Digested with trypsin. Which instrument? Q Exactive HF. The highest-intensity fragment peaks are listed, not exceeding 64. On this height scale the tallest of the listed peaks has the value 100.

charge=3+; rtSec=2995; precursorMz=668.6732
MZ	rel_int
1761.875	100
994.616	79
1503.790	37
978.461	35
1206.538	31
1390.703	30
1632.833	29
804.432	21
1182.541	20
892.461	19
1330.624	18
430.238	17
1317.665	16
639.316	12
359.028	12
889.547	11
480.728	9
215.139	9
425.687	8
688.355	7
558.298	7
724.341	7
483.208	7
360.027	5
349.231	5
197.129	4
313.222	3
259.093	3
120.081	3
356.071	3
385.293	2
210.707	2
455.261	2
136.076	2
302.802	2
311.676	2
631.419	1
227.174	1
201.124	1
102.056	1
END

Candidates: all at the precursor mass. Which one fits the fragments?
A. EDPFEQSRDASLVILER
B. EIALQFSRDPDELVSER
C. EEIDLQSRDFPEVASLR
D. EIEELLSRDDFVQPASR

Best fit: D

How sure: 99%
Fragment assignments: 430.238 (y4); 558.298 (y5); 804.432 (y7); 639.316 (y11²⁺); 1390.703 (y12); 1503.790 (y13); 1632.833 (y14); 1761.875 (y15); 483.208 (b4-H2O); 1330.624 (b11-NH3); 102.056 (a1); 215.139 (a2); 201.124 (internal LS); 227.174 (internal LL); 259.093 (internal EE); 120.081 (immonium F)